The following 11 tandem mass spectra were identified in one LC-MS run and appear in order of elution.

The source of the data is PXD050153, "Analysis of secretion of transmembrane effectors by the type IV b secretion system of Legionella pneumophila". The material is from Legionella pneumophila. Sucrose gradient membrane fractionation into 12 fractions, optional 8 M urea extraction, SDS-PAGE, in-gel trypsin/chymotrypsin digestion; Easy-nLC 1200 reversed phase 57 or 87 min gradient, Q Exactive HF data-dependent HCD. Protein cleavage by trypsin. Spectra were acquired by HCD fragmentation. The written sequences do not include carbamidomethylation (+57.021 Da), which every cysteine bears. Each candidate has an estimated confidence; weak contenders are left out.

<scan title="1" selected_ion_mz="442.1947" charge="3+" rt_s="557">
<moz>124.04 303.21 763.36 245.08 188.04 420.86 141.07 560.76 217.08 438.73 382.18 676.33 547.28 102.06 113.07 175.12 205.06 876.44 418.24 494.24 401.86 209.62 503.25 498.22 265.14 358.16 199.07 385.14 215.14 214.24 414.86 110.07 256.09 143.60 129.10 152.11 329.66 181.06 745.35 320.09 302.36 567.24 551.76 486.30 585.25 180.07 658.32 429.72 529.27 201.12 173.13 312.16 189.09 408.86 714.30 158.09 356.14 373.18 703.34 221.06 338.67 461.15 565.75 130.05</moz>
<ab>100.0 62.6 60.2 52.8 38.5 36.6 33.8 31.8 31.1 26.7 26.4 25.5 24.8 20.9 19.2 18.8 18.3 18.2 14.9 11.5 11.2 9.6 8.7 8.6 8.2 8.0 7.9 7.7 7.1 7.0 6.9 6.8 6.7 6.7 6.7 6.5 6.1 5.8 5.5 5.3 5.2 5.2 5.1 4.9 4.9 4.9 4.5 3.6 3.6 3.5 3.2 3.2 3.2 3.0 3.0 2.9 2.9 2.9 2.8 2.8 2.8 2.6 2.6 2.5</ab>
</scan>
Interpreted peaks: 102.06 [imm. E], 141.07 [b2-CH4SO+], 143.60 [y2-NH3++], 152.11 [y2++], 158.09 [y1-NH3+], 173.13 [internal LS-CO], 175.12 [y1+], 189.09 [internal SE-CO], 199.07 [internal SE-H2O], 201.12 [internal LS], 205.06 [b2+], 209.62 [y3++], 217.08 [internal SE], 245.08 [internal DE], 256.09 [b3-CH4SO+], 265.14 [y4-H2O++], 303.21 [y2+], 320.09 [b3+], 329.66 [y5-H2O++], 338.67 [y5++], 358.16 [internal DEL], 373.18 [y6-H2O++], 382.18 [y6++], 385.14 [b4-CH4SO+], 418.24 [y3+], 420.86 [precursor-CH4SO+++], 429.72 [y7-H2O++], 438.73 [y7++], 461.15 [internal SEED], 494.24 [y8-H2O++], 498.22 [b5-CH4SO+], 503.25 [y8++], 529.27 [y4-H2O+], 547.28 [y4+], 551.76 [y9-H2O++], 560.76 [y9++], 585.25 [b6-CH4SO+], 658.32 [y5-H2O+], 676.33 [y5+], 714.30 [b7-CH4SO+], 745.35 [y6-H2O+], 763.36 [y6+], 876.44 [y7+]
Hits:
  GM[Oxidation]DELSEEDKR - 99%
Calculated mass: 1323.5613 Da
Bond coverage: 9 of 10
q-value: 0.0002
Termini: one end was not made by the enzyme

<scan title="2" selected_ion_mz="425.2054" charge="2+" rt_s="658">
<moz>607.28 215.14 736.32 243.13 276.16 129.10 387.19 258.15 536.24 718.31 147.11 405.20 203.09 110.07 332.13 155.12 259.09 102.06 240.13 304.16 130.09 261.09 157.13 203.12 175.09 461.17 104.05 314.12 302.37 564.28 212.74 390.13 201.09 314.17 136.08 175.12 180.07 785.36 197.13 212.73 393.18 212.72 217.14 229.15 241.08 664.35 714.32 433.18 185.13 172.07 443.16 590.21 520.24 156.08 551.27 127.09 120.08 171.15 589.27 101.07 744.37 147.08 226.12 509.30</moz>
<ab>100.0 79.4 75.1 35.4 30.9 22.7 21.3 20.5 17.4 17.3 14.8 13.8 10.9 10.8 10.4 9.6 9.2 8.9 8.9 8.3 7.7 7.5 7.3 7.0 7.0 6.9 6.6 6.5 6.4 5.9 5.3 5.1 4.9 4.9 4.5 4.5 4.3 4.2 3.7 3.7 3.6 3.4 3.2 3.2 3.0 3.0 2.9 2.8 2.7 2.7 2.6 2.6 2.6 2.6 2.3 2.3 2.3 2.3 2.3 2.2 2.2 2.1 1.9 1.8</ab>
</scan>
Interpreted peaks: 102.06 [imm. E], 104.05 [imm. M], 129.10 [y1-H2O+], 130.09 [y1-NH3+], 147.11 [y1+], 175.09 [internal AM-CO], 201.09 [internal EA], 203.09 [internal AM], 215.14 [a2+], 241.08 [internal EE-H2O], 243.13 [b2+], 258.15 [y2-H2O+], 259.09 [internal EE], 261.09 [internal ME], 276.16 [y2+], 314.12 [internal EAM-H2O], 314.17 [b3+], 332.13 [internal EAM], 387.19 [y3-H2O+], 390.13 [internal MEE], 405.20 [y3+], 461.17 [internal EAME], 536.24 [y4+], 589.27 [y5-H2O+], 607.28 [y5+], 718.31 [y6-H2O+], 736.32 [y6+]
Hits:
  IEAMEEK - 99%
Calculated mass: 848.3950 Da
Bond coverage: 6 of 6
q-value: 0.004
Termini: one end was not made by the enzyme

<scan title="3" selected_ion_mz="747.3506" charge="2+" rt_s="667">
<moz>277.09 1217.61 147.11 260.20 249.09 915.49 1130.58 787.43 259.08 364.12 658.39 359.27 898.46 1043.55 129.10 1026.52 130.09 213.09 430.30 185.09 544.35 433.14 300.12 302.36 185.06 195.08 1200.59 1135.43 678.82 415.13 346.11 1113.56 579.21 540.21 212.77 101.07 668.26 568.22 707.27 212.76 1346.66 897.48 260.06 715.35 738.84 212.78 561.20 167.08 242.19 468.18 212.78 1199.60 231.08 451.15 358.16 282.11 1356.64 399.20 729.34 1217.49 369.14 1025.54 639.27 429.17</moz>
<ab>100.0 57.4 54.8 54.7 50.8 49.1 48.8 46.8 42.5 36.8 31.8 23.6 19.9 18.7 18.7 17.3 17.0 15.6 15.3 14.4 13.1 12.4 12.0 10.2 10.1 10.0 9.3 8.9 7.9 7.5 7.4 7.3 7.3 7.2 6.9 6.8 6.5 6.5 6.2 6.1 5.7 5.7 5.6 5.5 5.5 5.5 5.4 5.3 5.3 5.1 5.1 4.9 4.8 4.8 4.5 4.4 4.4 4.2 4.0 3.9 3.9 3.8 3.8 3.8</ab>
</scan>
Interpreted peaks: 101.07 [imm. Q], 129.10 [y1-H2O+], 130.09 [y1-NH3+], 147.11 [y1+], 213.09 [b2-CH4SO+], 242.19 [y2-H2O+], 249.09 [a2+], 259.08 [b2-H2O+], 260.20 [y2+], 277.09 [b2+], 300.12 [b3-CH4SO+], 346.11 [b3-H2O+], 359.27 [y3+], 364.12 [b3+], 399.20 [internal NNAV], 429.17 [internal ENNA], 430.30 [y4+], 433.14 [b4-H2O+], 451.15 [b4+], 544.35 [y5+], 561.20 [b5-H2O+], 579.21 [b5+], 658.39 [y6+], 707.27 [b6+], 715.35 [precursor-CH4SO++], 738.84 [precursor-NH3++], 787.43 [y7+], 897.48 [y8-H2O+], 898.46 [y8-NH3+], 915.49 [y8+], 1025.54 [y9-H2O+], 1026.52 [y9-NH3+], 1043.55 [y9+], 1113.56 [y10-NH3+], 1130.58 [y10+], 1135.43 [b10+], 1199.60 [y11-H2O+], 1200.59 [y11-NH3+], 1217.49 [b11-NH3+], 1217.61 [y11+], 1346.66 [y12+]
Hits:
  M[Oxidation]ESSQQENNAVIK - 99%
Calculated mass: 1492.6828 Da
Bond coverage: 12 of 12
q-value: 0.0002
Termini: one end was not made by the enzyme

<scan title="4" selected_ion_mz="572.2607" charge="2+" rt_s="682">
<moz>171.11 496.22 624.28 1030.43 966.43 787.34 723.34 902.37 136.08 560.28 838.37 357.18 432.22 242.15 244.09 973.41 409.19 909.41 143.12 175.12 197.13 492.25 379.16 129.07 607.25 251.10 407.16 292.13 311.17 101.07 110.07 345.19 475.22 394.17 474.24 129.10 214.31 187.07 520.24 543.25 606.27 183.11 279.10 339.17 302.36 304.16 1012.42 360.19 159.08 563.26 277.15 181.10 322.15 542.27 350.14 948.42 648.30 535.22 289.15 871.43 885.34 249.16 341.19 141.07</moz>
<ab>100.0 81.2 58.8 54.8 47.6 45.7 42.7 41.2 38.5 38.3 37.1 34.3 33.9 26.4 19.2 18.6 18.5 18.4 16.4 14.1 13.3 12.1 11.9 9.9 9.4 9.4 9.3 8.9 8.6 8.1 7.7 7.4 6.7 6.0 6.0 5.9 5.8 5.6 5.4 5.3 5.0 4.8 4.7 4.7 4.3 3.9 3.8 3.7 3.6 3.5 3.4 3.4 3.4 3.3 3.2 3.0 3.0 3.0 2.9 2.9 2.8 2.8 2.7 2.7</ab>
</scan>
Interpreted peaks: 101.07 [imm. Q], 129.07 [internal GA], 136.08 [imm. Y], 143.12 [a2+], 159.08 [internal AN[Deamidated]-CO], 171.11 [b2+], 175.12 [y1+], 187.07 [internal AN[Deamidated]], 242.15 [b3+], 244.09 [internal GAN[Deamidated]], 251.10 [internal N[Deamidated]Y-CO], 279.10 [internal N[Deamidated]Y], 292.13 [internal YQ], 322.15 [y2+], 339.17 [b4-H2O+], 345.19 [y3-CH4SO+], 350.14 [internal AN[Deamidated]Y], 357.18 [b4+], 379.16 [internal YQS], 394.17 [y6++], 407.16 [internal N[Deamidated]YQ], 409.19 [y3+], 432.22 [y4-CH4SO+], 492.25 [a5+], 496.22 [y4+], 520.24 [b5+], 560.28 [y5-CH4SO+], 563.26 [precursor-H2O++], 606.27 [y5-H2O+], 607.25 [y5-NH3+], 624.28 [y5+], 648.30 [b6+], 723.34 [y6-CH4SO+], 787.34 [y6+], 838.37 [y7-CH4SO+], 885.34 [y7-NH3+], 902.37 [y7+], 909.41 [y8-CH4SO+], 966.43 [y9-CH4SO+], 973.41 [y8+], 1012.42 [y9-H2O+], 1030.43 [y9+]
Hits:
  LGAN[Deamidated]YQSSM[Oxidation]R - 99%
Calculated mass: 1142.5026 Da
Bond coverage: 9 of 9
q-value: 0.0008

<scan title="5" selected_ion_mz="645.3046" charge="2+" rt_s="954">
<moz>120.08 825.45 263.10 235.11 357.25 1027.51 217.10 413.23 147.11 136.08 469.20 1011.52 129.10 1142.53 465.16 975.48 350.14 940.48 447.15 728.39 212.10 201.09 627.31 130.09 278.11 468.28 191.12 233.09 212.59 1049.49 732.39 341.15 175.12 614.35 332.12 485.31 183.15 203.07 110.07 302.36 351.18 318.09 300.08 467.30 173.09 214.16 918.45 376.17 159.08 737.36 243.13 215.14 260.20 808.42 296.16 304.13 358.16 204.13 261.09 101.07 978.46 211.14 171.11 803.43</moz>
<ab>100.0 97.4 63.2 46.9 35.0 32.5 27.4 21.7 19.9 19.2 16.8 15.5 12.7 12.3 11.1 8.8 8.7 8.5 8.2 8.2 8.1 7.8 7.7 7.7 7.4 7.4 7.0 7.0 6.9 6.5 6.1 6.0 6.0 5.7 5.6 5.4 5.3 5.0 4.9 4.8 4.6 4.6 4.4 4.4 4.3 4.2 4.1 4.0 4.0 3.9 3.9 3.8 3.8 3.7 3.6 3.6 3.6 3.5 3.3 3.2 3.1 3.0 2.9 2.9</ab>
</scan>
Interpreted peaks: 101.07 [imm. Q], 120.08 [imm. F], 129.10 [y1-H2O+], 130.09 [y1-NH3+], 147.11 [y1+], 183.15 [internal PI-CO], 203.07 [internal DS], 211.14 [internal PI], 212.10 [internal PN], 235.11 [a2+], 260.20 [y2+], 263.10 [b2+], 300.08 [internal DSD-H2O], 318.09 [internal DSD], 332.12 [b3-H2O+], 341.15 [internal PNE], 350.14 [b3+], 357.25 [y3+], 413.23 [y7++], 447.15 [b4-H2O+], 465.16 [b4+], 467.30 [y4-H2O+], 468.28 [y4-NH3+], 469.20 [internal PNEQ], 485.31 [y4+], 614.35 [y5+], 728.39 [y6+], 808.42 [y7-NH3+], 825.45 [y7+], 940.48 [y8+], 1027.51 [y9+], 1142.53 [y10+]
Hits:
  FDSDPNEQPIK - 99%
Calculated mass: 1288.5935 Da
Bond coverage: 10 of 10
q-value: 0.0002
Termini: one end was not made by the enzyme

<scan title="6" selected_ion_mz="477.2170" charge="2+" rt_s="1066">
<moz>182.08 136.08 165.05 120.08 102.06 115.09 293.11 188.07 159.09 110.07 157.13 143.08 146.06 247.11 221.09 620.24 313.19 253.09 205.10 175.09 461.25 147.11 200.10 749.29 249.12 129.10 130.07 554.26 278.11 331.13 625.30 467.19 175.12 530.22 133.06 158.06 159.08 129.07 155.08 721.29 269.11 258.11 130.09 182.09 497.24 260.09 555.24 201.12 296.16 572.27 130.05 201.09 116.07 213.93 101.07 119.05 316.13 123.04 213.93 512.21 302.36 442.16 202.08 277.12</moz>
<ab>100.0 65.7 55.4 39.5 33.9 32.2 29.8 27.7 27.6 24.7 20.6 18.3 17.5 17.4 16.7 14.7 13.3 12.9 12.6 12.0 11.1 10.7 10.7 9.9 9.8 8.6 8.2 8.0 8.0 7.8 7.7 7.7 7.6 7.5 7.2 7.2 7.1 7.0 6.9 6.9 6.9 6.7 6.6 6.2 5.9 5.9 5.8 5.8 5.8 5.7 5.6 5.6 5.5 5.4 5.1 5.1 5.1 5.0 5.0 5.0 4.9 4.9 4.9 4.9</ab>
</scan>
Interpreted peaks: 101.07 [a1+], 102.06 [imm. E], 136.08 [imm. Y], 182.08 [y1+], 182.09 [b2-H2O+], 200.10 [b2+], 258.11 [internal GAE], 260.09 [internal SDG], 293.11 [y2-H2O+], 296.16 [b3-NH3+], 313.19 [b3+], 331.13 [internal SDGA], 497.24 [b5-H2O+], 554.26 [b6-H2O+], 555.24 [b6-NH3+], 572.27 [b6+], 625.30 [b7-H2O+]
Hits:
  QAISDGAEY - 99%
Calculated mass: 952.4138 Da
Bond coverage: 4 of 8
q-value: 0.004
Termini: one end was not made by the enzyme

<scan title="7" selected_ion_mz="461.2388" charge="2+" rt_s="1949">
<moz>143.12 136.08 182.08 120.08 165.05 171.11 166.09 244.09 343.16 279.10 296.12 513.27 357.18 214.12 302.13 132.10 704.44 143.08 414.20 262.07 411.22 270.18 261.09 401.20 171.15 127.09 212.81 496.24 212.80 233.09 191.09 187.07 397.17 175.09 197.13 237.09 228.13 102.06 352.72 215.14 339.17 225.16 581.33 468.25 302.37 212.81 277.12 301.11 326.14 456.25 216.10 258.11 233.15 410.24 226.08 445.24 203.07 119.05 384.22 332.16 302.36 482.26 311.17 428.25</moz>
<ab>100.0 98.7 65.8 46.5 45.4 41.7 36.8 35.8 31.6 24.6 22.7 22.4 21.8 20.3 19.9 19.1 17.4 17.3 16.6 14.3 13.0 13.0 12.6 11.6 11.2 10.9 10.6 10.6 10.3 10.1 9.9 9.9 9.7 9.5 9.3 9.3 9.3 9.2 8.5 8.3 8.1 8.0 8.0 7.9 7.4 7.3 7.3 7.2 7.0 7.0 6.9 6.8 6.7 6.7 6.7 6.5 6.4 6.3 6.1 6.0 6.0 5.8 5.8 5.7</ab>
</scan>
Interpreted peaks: 102.06 [imm. E], 136.08 [imm. Y], 143.12 [a2+], 171.11 [b2+], 182.08 [y1+], 270.18 [b3+], 279.10 [y2-NH3+], 296.12 [y2+], 339.17 [internal NEI-H2O], 343.16 [internal VNE], 357.18 [internal NEI], 384.22 [b4+], 456.25 [internal LVNE], 496.24 [b5-NH3+], 513.27 [b5+]
Hits:
  GLVNEINY - 99%
Calculated mass: 920.4603 Da
Bond coverage: 6 of 7
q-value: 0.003
Termini: one end was not made by the enzyme

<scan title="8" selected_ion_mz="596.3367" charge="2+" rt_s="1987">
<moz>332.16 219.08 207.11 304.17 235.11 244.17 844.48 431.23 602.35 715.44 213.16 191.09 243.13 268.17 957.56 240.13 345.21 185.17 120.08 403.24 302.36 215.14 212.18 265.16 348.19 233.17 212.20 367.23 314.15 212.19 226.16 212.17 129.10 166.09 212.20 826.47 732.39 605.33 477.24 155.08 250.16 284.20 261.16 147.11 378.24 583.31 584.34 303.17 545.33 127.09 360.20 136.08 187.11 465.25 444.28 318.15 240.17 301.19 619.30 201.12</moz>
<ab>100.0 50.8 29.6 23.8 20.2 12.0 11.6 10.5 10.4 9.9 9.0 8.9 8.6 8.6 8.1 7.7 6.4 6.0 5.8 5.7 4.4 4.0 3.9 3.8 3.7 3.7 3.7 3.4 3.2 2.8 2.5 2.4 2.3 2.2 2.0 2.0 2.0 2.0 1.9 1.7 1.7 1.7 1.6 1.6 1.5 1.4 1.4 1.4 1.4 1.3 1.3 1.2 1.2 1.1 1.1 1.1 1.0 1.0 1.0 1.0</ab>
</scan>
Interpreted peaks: 120.08 [imm. F], 129.10 [y1-H2O+], 147.11 [y1+], 207.11 [a2+], 226.16 [y2-H2O+], 235.11 [b2+], 244.17 [y2+], 345.21 [y3+], 348.19 [b3+], 444.28 [y4+], 477.24 [b4+], 545.33 [y5+], 584.34 [y6-H2O+], 602.35 [y6+], 715.44 [y7+], 826.47 [y8-H2O+], 844.48 [y8+], 957.56 [y9+]
Hits:
  SFIELGTVTPK - 99%
Calculated mass: 1190.6547 Da
Bond coverage: 9 of 10
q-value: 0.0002
Termini: one end was not made by the enzyme

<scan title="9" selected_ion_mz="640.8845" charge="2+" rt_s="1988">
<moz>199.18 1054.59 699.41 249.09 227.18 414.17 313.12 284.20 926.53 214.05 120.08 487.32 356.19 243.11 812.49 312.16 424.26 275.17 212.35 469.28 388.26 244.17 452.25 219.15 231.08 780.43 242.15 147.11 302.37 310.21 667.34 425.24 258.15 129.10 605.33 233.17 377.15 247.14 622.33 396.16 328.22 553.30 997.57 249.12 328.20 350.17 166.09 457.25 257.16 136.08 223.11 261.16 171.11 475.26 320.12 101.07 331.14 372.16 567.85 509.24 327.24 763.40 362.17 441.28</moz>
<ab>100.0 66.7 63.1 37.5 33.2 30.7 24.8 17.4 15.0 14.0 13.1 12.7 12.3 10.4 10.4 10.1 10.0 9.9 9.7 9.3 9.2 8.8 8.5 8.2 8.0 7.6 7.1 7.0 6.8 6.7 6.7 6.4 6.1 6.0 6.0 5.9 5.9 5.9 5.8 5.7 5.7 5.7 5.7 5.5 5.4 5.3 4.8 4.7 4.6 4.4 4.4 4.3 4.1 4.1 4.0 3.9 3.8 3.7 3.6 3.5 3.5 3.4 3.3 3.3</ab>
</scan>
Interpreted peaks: 101.07 [imm. Q], 129.10 [y1-H2O+], 147.11 [y1+], 171.11 [internal IG], 199.18 [a2+], 227.18 [b2+], 242.15 [internal IQ], 243.11 [internal GAN], 257.16 [y2-H2O+], 258.15 [y2-NH3+], 275.17 [y2+], 284.20 [b3+], 312.16 [internal PDV], 356.19 [internal IGAN], 388.26 [y3+], 425.24 [internal LPDV], 441.28 [a5+], 452.25 [b5-NH3+], 469.28 [b5+], 487.32 [y4+], 553.30 [internal PDVIQ], 699.41 [y6+], 812.49 [y7+], 926.53 [y8+], 997.57 [y9+], 1054.59 [y10+]
Hits:
  IIGANLPDVIQK - 99%
Calculated mass: 1279.7500 Da
Bond coverage: 9 of 11
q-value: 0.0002
Termini: one end was not made by the enzyme

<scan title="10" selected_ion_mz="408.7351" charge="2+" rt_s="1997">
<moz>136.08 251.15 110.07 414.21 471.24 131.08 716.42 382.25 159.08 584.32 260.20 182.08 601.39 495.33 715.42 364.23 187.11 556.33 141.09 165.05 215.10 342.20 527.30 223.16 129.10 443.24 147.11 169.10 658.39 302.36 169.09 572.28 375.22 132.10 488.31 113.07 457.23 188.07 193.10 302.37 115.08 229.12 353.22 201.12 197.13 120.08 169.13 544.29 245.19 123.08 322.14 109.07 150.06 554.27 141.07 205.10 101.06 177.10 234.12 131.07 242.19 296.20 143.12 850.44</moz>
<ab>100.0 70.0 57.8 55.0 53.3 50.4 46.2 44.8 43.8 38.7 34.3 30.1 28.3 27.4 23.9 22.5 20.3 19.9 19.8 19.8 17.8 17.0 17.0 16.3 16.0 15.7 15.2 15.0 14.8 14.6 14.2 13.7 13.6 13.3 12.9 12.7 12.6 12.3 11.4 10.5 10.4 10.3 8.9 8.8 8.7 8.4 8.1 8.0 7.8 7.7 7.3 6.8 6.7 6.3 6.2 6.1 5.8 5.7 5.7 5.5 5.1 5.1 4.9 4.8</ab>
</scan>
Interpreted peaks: 110.07 [imm. H], 131.08 [a2+], 132.10 [y1+], 136.08 [imm. Y], 141.07 [b2-H2O+], 159.08 [b2+], 245.19 [y2+], 322.14 [b3+], 364.23 [y3-H2O+], 382.25 [y3+], 414.21 [internal YLH], 471.24 [internal GYLH], 495.33 [y4+], 527.30 [internal YLHI], 544.29 [a5+], 554.27 [b5-H2O+], 572.28 [b5+], 658.39 [y5+], 715.42 [y6+]
Hits:
  TGYLHIL - 99%
Calculated mass: 815.4541 Da
Bond coverage: 6 of 6
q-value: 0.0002
Termini: one end was not made by the enzyme

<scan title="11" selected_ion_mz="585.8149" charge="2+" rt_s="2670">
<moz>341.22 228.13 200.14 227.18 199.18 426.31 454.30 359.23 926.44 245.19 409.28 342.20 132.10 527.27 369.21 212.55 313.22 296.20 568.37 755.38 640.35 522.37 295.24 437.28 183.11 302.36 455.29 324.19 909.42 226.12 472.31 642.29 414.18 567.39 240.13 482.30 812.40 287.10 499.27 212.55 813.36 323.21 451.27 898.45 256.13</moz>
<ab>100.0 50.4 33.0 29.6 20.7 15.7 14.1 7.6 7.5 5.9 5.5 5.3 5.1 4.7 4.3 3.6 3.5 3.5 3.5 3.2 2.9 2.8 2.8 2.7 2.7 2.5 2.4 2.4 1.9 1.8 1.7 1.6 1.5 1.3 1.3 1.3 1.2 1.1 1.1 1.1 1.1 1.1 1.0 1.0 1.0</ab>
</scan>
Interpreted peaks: 132.10 [y1+], 227.18 [y2-H2O+], 245.19 [y2+], 341.22 [y3-H2O+], 342.20 [y3-NH3+], 359.23 [y3+], 499.27 [a5+], 527.27 [b5+], 640.35 [b6+], 755.38 [b7+], 812.40 [b8+], 898.45 [a9+], 909.42 [b9-NH3+], 926.44 [b9+]
Hits:
  LPQGMIDGNLL - 90%
Calculated mass: 1169.6114 Da
Bond coverage: 6 of 10
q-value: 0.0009
Termini: one end was not made by the enzyme